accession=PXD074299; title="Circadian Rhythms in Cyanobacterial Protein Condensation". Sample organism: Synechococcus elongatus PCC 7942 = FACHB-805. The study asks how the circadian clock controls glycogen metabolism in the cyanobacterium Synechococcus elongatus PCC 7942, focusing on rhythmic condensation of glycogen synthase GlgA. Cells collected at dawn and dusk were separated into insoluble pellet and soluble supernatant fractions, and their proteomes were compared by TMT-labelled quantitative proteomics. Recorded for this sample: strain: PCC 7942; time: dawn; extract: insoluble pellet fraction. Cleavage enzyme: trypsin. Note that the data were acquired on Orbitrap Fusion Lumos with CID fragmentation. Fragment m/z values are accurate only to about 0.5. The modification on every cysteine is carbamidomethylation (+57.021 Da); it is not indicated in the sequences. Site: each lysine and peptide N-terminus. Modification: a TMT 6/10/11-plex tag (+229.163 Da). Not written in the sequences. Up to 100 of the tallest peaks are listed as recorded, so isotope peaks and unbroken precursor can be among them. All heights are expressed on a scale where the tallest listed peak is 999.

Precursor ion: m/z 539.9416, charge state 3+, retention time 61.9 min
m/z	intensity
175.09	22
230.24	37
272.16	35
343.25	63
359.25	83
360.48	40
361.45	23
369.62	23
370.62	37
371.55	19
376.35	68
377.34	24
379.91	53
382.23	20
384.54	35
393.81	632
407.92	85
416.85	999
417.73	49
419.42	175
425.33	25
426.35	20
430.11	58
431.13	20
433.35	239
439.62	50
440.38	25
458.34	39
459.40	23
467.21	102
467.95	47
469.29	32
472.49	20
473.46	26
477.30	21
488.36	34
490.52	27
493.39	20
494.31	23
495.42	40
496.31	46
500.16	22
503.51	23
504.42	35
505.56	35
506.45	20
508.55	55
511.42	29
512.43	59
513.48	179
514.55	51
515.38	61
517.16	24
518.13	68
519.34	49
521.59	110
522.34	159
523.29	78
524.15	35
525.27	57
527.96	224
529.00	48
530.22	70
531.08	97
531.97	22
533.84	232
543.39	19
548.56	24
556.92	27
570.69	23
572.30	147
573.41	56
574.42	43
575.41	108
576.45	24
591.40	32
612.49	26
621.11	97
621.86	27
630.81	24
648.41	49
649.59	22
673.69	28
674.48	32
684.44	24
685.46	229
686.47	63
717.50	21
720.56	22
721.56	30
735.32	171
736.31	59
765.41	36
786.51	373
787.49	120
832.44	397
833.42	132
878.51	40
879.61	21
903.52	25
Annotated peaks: y1 175.09, y2 272.16, y3 359.25, y4 488.36, y5 575.41, y6 735.32, y7 832.44, y7²⁺ 416.85, y8²⁺ 467.21, b3 515.38, b4 572.30, b5 685.46, b6 786.51, b6²⁺ 393.81, b8²⁺ 522.34, y7-H2O²⁺ 407.92, b7-H2O²⁺ 433.35, b8-H2O²⁺ 513.48, b4 13C 573.41, y5 13C 576.45, b5 13C 686.47, y6 13C 736.31, b6 13C 787.49, y7 13C 833.42
Rank 1: DVAGLTPCSESPR (firm)
Mods: only the fixed ones
Formula: C64[13C]4H113N18[15N]O24S
Calculated mass: 1616.8031 Da
Mass error: -0.1 ppm
Intensity explained: 57%
Bond coverage: 10 of 12
Protein match: Photosystem I reaction center subunit III (psaF, P31083)
Taxon: Synechococcus sp.
Termini: one end was not made by the enzyme
Residues whose order the peaks leave open: D1-A3